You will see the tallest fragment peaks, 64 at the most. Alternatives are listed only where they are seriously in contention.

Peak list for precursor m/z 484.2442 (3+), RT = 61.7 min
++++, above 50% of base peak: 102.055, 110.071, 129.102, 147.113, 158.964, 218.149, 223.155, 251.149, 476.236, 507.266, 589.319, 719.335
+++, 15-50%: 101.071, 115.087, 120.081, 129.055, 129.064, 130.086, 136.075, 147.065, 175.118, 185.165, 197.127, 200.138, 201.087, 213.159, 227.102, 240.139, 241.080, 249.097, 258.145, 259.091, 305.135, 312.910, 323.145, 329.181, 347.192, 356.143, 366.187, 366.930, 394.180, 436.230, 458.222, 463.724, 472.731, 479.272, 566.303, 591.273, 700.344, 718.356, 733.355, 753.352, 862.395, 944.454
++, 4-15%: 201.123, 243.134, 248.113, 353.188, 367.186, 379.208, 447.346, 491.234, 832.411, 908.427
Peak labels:
147.113 y1
218.149 y2
347.192 y3
476.236 y4
589.319 y5
718.356 y6
944.454 y8
472.731 y8^2
129.064 b2
394.180 b4
507.266 b5
733.355 b7
367.186 b7^2
862.395 b8
129.102 y1-H2O
130.086 y1-NH3
200.138 y2-H2O
201.123 y2-NH3
329.181 y3-H2O
458.222 y4-H2O
700.344 y6-H2O
463.724 y8-H2O^2
101.071 a2
366.187 a4
479.272 a5
201.087 internal EA
223.155 internal HI-CO
227.102 internal PE
241.080 internal EE-H2O
243.134 internal EL
251.149 internal HI
259.091 internal EE
323.145 internal GQH
356.143 internal PEE
379.208 internal QHI
436.230 internal GQHI
102.055 immonium E
110.071 immonium H
Possible identities:
1. AGQHIPEELEEAK (prob. 99%)
Formula: C62H99N17O23 | Calculated mass: 1449.7100 Da | Error: +0.5 ppm | Cleavages seen: 9 of 12 | Taxon: Arabidopsis thaliana | Observed mass: 1449.711 Da

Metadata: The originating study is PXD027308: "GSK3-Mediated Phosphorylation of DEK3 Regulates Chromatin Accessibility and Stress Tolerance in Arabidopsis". Source organism: Arabidopsis thaliana. Sample details: material: seedling nuclei; time: 10 days old; genotype: DEK3 T313D-GFP (phospho-mimic); treatment: GFP immunoprecipitation; extract: anti-GFP pull-down of cross-linked nuclear extract. Digestion protease: trypsin. The measurements used Q Exactive as the mass spectrometer and HCD for fragmentation.